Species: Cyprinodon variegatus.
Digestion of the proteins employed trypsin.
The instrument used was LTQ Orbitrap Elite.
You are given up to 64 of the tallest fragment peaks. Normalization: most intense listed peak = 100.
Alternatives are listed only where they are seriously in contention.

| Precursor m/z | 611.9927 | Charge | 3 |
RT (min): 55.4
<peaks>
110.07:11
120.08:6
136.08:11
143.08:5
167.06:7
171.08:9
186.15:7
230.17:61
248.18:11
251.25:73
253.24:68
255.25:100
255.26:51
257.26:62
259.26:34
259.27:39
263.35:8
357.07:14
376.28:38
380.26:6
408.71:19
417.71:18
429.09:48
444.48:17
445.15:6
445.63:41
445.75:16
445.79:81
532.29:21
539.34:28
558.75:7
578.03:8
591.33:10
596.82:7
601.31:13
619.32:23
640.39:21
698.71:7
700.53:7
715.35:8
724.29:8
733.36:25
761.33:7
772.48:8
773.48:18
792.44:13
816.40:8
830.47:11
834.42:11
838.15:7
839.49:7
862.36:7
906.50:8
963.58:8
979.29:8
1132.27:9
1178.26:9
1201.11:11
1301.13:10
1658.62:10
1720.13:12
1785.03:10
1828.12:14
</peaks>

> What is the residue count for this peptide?
13 residues in total.

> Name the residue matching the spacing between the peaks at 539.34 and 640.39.
That is a gap of 101.05, so it matches threonine (T) (residue mass 101.05).

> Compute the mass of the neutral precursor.
The value is 1832.956 Da, the product of (m/z − 1.00728) and 3.

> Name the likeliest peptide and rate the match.
[+229.1629]-SQSSNTATSTTYK[+229.1629] [almost certain, 99%]

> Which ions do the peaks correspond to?
136.08,immonium Y
230.17,intact tag
376.28,y1
532.29,b3
539.34,y2
591.33,a4
601.31,b4-H2O
619.32,b4
640.39,y3
715.35,b5-H2O
733.36,b5
816.40,b6-H2O
834.42,b6